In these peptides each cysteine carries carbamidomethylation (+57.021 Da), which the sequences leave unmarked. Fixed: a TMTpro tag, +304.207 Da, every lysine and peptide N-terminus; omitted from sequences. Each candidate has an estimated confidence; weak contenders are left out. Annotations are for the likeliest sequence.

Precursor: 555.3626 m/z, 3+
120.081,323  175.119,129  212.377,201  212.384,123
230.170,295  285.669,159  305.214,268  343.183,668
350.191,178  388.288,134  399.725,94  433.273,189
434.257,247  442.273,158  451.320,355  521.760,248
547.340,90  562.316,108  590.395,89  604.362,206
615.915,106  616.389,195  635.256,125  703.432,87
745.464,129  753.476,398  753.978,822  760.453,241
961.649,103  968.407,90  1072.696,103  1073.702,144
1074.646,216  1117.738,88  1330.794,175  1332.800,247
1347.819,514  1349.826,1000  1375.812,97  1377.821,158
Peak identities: y1+ = 451.320, whole tag = 305.214, b1+ = 434.257, b5+ = 760.453, b3+ = 604.362, y9++ = 615.915, y6+ = 961.649, b2+ = 547.340, y2-NH3+ = 590.395, y8+ = 1117.738, b4+ = 703.432
Potential peptides:
1) ELGVGLALRK (very strong, 99%)
Mods: only the fixed ones | Error: +1.1 ppm | Matched intensity: 20% | Cleavages seen: 6 of 9 | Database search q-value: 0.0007 | Protein match: Fatty acid-binding protein 5 (Fabp5, P55053) | Location: 25-34 | Species: Rattus norvegicus | Residues the ladder does not order: L6-R9

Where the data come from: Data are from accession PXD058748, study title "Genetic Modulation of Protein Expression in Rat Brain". organism=Rattus norvegicus. Sample conditions: material: whole brain. Digest: trypsin. Tandem mass spectra were obtained on Orbitrap Fusion by means of HCD fragmentation.